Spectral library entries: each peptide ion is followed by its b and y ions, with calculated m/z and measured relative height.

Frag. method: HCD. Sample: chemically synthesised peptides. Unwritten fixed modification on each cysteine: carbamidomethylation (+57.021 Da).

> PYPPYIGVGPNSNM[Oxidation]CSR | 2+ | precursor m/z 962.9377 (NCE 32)
261.123=0.09 (b2)
358.176=0.07 (b3)
731.376=0.02 (b6)
784.353=0.04 (y14++)
832.880=1.00 (y15++)
981.388=0.03 (y8)
1038.409=0.11 (y9)
1137.478=0.02 (y10)
1194.499=0.09 (y11)
1307.583=0.02 (y12)
1470.646=0.01 (y13)
1503.694=0.02 (b14)
1567.699=0.03 (y14)

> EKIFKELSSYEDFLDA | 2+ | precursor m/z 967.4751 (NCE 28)
205.082=0.15 (y2)
258.145=0.12 (b2)
318.166=0.18 (y3)
371.229=0.30 (b3)
465.234=0.10 (y4)
518.297=0.18 (b4)
646.392=0.12 (b5)
677.848=0.09 (b11++)
735.362=1.00 (b12++)
775.435=0.14 (b6)
808.896=0.63 (b13++)
865.438=0.49 (b14++)
888.519=0.36 (b7)
922.951=0.71 (b15++)
1225.646=0.11 (b10)
1354.689=0.15 (b11)
1616.784=0.17 (b13)

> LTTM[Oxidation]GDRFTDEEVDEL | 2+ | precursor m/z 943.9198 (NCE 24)
132.102=0.05 (y1)
215.139=0.08 (b2)
261.145=0.13 (y2)
376.171=0.23 (y3)
463.222=0.02 (b4)
475.240=0.11 (y4)
520.244=0.02 (b5)
577.761=0.06 (b10++)
604.282=0.05 (y5)
635.271=0.03 (b6)
642.282=0.27 (b11++)
706.804=1.00 (b12++)
733.325=0.06 (y6)
756.338=0.21 (b13++)
791.372=0.07 (b7)
813.851=0.84 (b14++)
836.854=0.03 (y14++)
848.352=0.02 (y7)
878.373=0.38 (b15++)
938.440=0.09 (b8)
1039.488=0.14 (b9)
1154.515=0.16 (b10)
1252.569=0.02 (y10)
1283.557=0.19 (b11)
1412.600=0.39 (b12)
1424.618=0.04 (y12)
1511.668=0.31 (b13)
1626.695=0.11 (b14)
1672.701=0.02 (y14)
1755.738=0.02 (b15)

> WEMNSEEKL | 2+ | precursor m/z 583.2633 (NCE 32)
132.102=0.09 (y1)
260.197=0.41 (y2)
316.129=0.53 (b2)
389.239=0.23 (y3)
447.170=0.13 (b3)
518.282=0.06 (y4)
605.314=0.21 (y5)
719.357=0.32 (y6)
850.398=1.00 (y7)
979.440=0.65 (y8)

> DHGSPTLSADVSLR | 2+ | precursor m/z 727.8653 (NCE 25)
175.119=0.04 (y1)
253.093=0.78 (b2)
310.115=0.25 (b3)
375.235=0.04 (y3)
397.147=0.77 (b4)
474.303=0.18 (y4)
529.796=0.04 (y10++)
589.330=0.03 (y5)
595.247=0.03 (b6)
660.367=0.05 (y6)
670.352=0.29 (y13++)
708.331=0.08 (b7)
747.400=0.18 (y7)
795.363=0.03 (b8)
860.484=0.06 (y8)
866.400=0.02 (b9)
961.531=0.04 (y9)
981.427=0.09 (b10)
1058.584=1.00 (y10)
1080.496=0.03 (b11)
1145.616=0.20 (y11)
1167.528=0.01 (b12)
1202.638=0.68 (y12)
1280.612=0.01 (b13)

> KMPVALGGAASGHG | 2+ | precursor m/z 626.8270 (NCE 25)
213.098=0.07 (y2)
260.143=0.20 (b2)
270.120=0.03 (y3)
357.152=0.04 (y4)
428.189=0.04 (y5)
456.264=0.04 (b4)
497.259=1.00 (y12++)
499.226=0.03 (y6)
527.301=0.04 (b5)
556.247=0.07 (y7)
562.779=0.29 (y13++)
589.311=0.16 (b13++)
613.269=0.30 (y8)
640.385=0.07 (b6)
697.407=0.02 (b7)
726.353=0.17 (y9)
797.390=0.24 (y10)
825.465=0.02 (b9)
896.458=0.09 (y11)
983.534=0.02 (b11)
993.511=0.86 (y12)
1040.556=0.04 (b12)
1124.552=0.09 (y13)

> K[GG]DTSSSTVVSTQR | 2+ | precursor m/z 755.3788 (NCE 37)
175.119=0.24 (y1)
303.178=0.08 (y2)
358.172=0.20 (b2)
404.225=0.12 (y3)
459.220=0.12 (b3)
491.257=0.50 (y4)
590.326=0.47 (y5)
689.394=0.26 (y6)
790.442=0.30 (y7)
877.474=0.62 (y8)
964.506=0.66 (y9)
1051.538=0.69 (y10)
1152.585=1.00 (y11)
1267.612=0.56 (y12)

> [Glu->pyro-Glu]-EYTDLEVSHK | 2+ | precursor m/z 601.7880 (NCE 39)
147.113=0.20 (y1)
275.103=0.55 (b2)
284.172=0.82 (y2)
356.703=0.06 (y6++)
371.204=1.00 (y3)
376.150=0.45 (b3)
414.217=0.04 (y7++)
464.740=0.02 (y8++)
470.272=0.60 (y4)
491.177=0.41 (b4)
599.315=0.61 (y5)
604.261=0.05 (b5)
712.399=0.40 (y6)
733.304=0.01 (b6)
827.426=0.27 (y7)
928.473=0.08 (y8)

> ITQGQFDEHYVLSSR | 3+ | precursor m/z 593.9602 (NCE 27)
175.119=0.02 (y1)
215.139=0.26 (b2)
262.151=0.03 (y2)
349.183=0.11 (y3)
431.233=0.05 (y7++)
462.267=0.16 (y4)
495.754=0.09 (y8++)
553.267=0.13 (y9++)
561.336=0.14 (y5)
626.801=0.23 (y10++)
690.831=0.07 (y11++)
719.341=1.00 (y12++)
724.399=0.15 (y6)
783.371=0.37 (y13++)
833.895=0.54 (y14++)
861.458=0.07 (y7)
990.500=0.05 (y8)
1105.527=0.06 (y9)
1252.596=0.05 (y10)
1437.676=0.02 (y12)